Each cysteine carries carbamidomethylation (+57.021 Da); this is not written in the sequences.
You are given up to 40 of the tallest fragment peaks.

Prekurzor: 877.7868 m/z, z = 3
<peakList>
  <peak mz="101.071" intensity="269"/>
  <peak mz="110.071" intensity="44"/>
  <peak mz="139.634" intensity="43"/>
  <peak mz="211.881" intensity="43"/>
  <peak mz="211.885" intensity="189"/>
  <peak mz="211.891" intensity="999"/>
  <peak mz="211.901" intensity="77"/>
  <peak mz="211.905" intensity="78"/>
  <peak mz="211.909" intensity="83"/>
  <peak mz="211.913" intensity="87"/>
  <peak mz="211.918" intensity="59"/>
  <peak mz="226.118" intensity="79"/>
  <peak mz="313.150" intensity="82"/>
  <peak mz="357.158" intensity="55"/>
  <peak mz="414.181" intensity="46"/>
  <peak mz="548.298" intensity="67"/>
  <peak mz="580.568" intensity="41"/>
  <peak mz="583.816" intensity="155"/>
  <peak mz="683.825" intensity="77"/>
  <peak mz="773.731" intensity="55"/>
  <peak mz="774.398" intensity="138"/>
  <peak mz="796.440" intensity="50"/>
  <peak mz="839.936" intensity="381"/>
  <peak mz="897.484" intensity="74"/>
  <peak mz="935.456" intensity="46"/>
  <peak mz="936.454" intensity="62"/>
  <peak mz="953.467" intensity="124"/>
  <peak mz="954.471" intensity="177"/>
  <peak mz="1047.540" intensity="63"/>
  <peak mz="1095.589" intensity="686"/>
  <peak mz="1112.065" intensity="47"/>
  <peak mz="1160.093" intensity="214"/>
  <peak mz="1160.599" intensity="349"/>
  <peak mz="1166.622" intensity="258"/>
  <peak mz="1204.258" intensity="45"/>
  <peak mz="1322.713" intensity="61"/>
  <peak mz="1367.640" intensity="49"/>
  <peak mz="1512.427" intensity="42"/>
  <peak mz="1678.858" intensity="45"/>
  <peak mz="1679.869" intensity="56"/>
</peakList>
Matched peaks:
ion	m/z
immonium Q	101.071
immonium H	110.071
internal PQ	226.118
b3	313.150
internal PMQ	357.158
internal PMQG	414.181
y10++	548.298
y11++	583.816
y22+++	773.731
y7	796.440
y16++	839.936
y8	897.484
b9-H2O	935.456
b9	953.467
y20++	1047.540
y10	1095.589
y22++	1160.093
y22++ iso1	1160.599
y11	1166.622
y13	1322.713
y16	1678.858
y16 iso1	1679.869
Sequence: SPQPQNTSLPMQGVAPTTHTIAQAR
Confidence: 90%
Competing matches: none close
Chemical formula: C111H183N35O37S | Theoretical neutral mass: 2630.3235 Da | Precursor mass error: +5.7 ppm | Explained intensity: 58% | Source protein: INO80 complex subunit D (INO80D, Q53TQ3) | Location: 232-256 | Protein's organism: Homo sapiens | Precursor neutral mass: 2630.339 Da

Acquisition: organism=Homo sapiens. Sample details: strain: U2OS; material: cells; extract: SUMO-modified peptides enriched; method: Q Exactive HF, fractionated; fraction: fraction 6. The protein sample was treated with trypsin for digestion. Fragmentation | HCD.